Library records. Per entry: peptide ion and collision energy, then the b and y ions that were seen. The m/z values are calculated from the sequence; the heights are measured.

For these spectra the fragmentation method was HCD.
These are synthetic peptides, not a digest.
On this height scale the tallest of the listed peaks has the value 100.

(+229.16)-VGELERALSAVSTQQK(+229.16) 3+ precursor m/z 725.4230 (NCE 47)
-----
329.239:48 "b1"
376.276:91 "y1"
386.260:24 "b2"
457.269:26 "b6 2+"
492.787:5 "b7 2+"
504.334:48 "y2"
515.303:100 "b3"
549.329:3 "b8 2+"
592.845:16 "b9 2+"
628.387:69 "b4"
632.393:18 "y3"
677.898:9 "b11 2+"
709.420:3 "y11 2+"
721.414:8 "b12 2+"
733.441:12 "y4"
757.429:40 "b5"
771.938:3 "b13 2+"
820.473:23 "y5"
913.530:5 "b6"
919.541:8 "y6"
923.515:4 "y15 2+"
990.578:4 "y7"
1077.610:5 "y8"
1097.652:4 "b8"
1184.684:4 "b9"
1255.721:4 "b10"
1261.731:4 "y10"
-----

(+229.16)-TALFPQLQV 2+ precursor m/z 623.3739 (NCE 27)
-----
246.145:19 "y2"
359.229:8 "y3"
402.255:2 "b2"
515.339:16 "b3"
584.340:16 "y5"
662.407:100 "b4"
731.409:1 "y6"
759.460:1 "b5"
887.519:47 "b6"
1000.603:26 "b7"
-----

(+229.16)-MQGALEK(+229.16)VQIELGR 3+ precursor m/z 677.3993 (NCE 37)
-----
175.119:54 "y1"
232.140:12 "y2"
345.224:74 "y3"
361.211:48 "b1"
474.267:17 "y4"
489.269:26 "b2"
546.291:17 "b3"
586.372:43 "y8 2+"
587.351:20 "y5"
608.860:67 "b7 2+"
617.328:39 "b4"
650.893:7 "y9 2+"
658.394:52 "b8 2+"
707.435:16 "y10 2+"
715.410:25 "y6"
722.423:100 "b9 2+"
730.412:20 "b5"
742.954:12 "y11 2+"
771.464:35 "y12 2+"
778.965:33 "b10 2+"
814.478:23 "y7"
835.494:54 "y13 2+"
843.487:90 "b11 2+"
859.455:28 "b6"
900.029:13 "b12 2+"
928.539:39 "b13 2+"
1300.779:6 "y9"
1541.921:4 "y12"
-----

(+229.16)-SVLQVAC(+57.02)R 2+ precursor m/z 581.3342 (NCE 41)
-----
175.119:64 "y1"
317.202:37 "b1"
335.150:8 "y2"
406.187:10 "y3"
416.271:36 "b2"
505.255:12 "y4"
529.355:51 "b3"
633.314:13 "y5"
657.413:100 "b4"
746.398:33 "y6"
756.482:34 "b5"
827.519:20 "b6"
845.466:20 "y7"
-----

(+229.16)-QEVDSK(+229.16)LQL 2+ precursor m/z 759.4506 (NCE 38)
-----
358.229:64 "b1"
487.271:74 "b2"
573.332:60 "b6 2+"
586.340:26 "b3"
629.874:52 "b7 2+"
693.903:59 "b8 2+"
701.367:100 "b4"
730.502:11 "y4"
788.399:17 "b5"
817.534:73 "y5"
932.561:20 "y6"
1031.630:16 "y7"
1160.672:17 "y8"
-----

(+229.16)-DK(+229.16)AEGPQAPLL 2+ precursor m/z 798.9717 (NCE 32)
-----
245.186:5 "y2"
342.239:29 "y3"
345.197:5 "b1"
413.276:7 "y4"
480.282:7 "b5 2+"
528.808:3 "b6 2+"
592.837:50 "b7 2+"
628.356:100 "b8 2+"
638.387:2 "y6"
676.882:12 "b9 2+"
702.455:2 "b2"
733.424:27 "b10 2+"
773.492:2 "b3"
902.535:7 "b4"
959.556:5 "b5"
1184.668:8 "b7"
1255.705:14 "b8"
-----

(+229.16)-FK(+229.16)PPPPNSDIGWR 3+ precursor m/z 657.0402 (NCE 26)
-----
175.119:9 "y1"
367.752:58 "b2 2+"
377.239:6 "b1"
416.278:21 "b3 2+"
418.220:2 "y3"
464.805:7 "b4 2+"
513.331:2 "b5 2+"
521.259:8 "y9 2+"
531.304:65 "y4"
569.786:8 "y10 2+"
618.312:29 "y11 2+"
646.331:1 "y5"
662.395:2 "b8 2+"
719.908:100 "b9 2+"
733.363:2 "y6"
734.497:21 "b2"
776.450:7 "b10 2+"
796.941:9 "y12 2+"
804.961:11 "b11 2+"
831.549:2 "b3"
847.406:2 "y7"
898.001:3 "b12 2+"
944.458:15 "y8"
1041.511:13 "y9"
1138.564:6 "y10"
1235.617:16 "y11"
-----

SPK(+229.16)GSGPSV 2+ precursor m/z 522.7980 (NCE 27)
-----
185.092:22 "b2"
302.171:100 "y3"
359.193:44 "y4"
420.742:29 "b7 2+"
464.258:76 "b8 2+"
479.282:40 "y8 2+"
503.246:31 "y6"
542.350:42 "b3"
599.371:33 "b4"
686.403:65 "b5"
743.425:95 "b6"
860.504:13 "y7"
-----

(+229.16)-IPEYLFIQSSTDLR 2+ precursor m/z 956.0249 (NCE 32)
-----
175.119:6 "y1"
288.203:53 "y2"
343.254:100 "b1"
403.230:1 "y3"
569.350:5 "b3"
591.310:1 "y5"
678.342:2 "y6"
732.413:3 "b4"
784.901:3 "y13 2+"
806.400:3 "y7"
845.497:4 "b5"
919.484:3 "y8"
992.565:3 "b6"
1066.553:4 "y9"
1105.650:2 "b7"
1179.637:2 "y10"
1342.700:2 "y11"
1568.796:9 "y13"
1623.847:1 "b12"
-----

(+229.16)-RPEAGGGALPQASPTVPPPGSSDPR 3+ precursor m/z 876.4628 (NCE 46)
-----
175.119:27 "y1"
272.172:100 "y2"
386.271:7 "b1"
427.738:5 "b7 2+"
463.256:10 "b8 2+"
519.798:9 "b9 2+"
568.325:2 "b10 2+"
612.367:3 "b3"
632.354:4 "b11 2+"
715.337:2 "y7"
812.390:3 "y8"
854.468:5 "b7"
909.442:6 "y9"
925.505:11 "b8"
1038.589:8 "b9"
1263.701:1 "b11"
-----

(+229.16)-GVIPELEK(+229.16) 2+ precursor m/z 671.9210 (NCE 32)
-----
287.192:11 "b1"
376.276:21 "y1"
386.260:63 "b2"
422.753:3 "y5 2+"
479.295:1 "y6 2+"
499.344:70 "b3"
505.318:10 "y2"
618.402:14 "y3"
725.440:10 "b5"
747.445:4 "y4"
838.524:5 "b6"
844.498:100 "y5"
957.582:17 "y6"
967.566:9 "b7"
1056.650:3 "y7"
-----

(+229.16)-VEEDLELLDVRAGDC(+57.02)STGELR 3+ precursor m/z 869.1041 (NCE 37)
-----
175.119:22 "y1"
288.203:31 "y2"
329.239:9 "b1"
458.281:6 "b2"
474.267:4 "y4"
587.324:5 "b3"
611.286:2 "y11 2+"
660.820:100 "y12 2+"
662.347:5 "y6"
702.351:27 "b4"
815.435:9 "b5"
822.377:23 "y7"
831.417:4 "y15 2+"
892.467:11 "b14 2+"
944.477:22 "b6"
952.481:8 "y17 2+"
972.483:14 "b15 2+"
994.426:6 "y9"
1057.562:10 "b7"
1065.463:8 "y10"
1074.516:3 "y19 2+"
1139.037:3 "y20 2+"
1159.555:10 "b19 2+"
1170.646:4 "b8"
1216.097:3 "b20 2+"
1285.672:15 "b9"
-----

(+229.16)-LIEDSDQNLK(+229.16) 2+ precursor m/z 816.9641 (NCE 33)
-----
343.254:75 "b1"
376.276:100 "y1"
456.338:44 "b2"
489.360:29 "y2"
585.381:29 "b3"
603.403:16 "y3"
700.408:67 "b4"
731.461:63 "y4"
787.440:16 "b5"
846.488:10 "y5"
902.467:55 "b6"
933.520:52 "y6"
1030.525:14 "b7"
1048.547:24 "y7"
1144.568:18 "b8"
1177.590:27 "y8"
1257.652:15 "b9"
1290.674:33 "y9"
-----